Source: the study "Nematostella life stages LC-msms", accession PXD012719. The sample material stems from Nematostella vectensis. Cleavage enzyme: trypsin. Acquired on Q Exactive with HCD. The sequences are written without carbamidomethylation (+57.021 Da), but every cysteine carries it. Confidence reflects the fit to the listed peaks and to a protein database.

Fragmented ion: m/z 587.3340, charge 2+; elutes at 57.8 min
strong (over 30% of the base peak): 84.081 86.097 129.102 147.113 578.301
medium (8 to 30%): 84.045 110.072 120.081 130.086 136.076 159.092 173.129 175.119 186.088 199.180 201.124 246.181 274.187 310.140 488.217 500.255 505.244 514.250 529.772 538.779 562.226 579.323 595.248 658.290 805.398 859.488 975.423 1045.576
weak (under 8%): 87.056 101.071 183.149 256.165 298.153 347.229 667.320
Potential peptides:
1) KWTEAALNIK	very likely
Modified residues: none
Elemental formula: C54H88N14O15
Calculated monoisotopic mass: 1172.6554 Da
Residues whose order the peaks leave open: T3-I9
Fragment matches: L/I immonium (86.10); y1-H2O+ (129.10); K-NH3 immonium (84.08); y1+ (147.11); y1-NH3+ (130.09); y8+ (859.49); W immonium (159.09); y9+ (1045.58); E-H2O immonium (84.05); internal WTEA (488.22); N immonium (87.06); b2-NH3+ (298.15); internal AAL (256.17)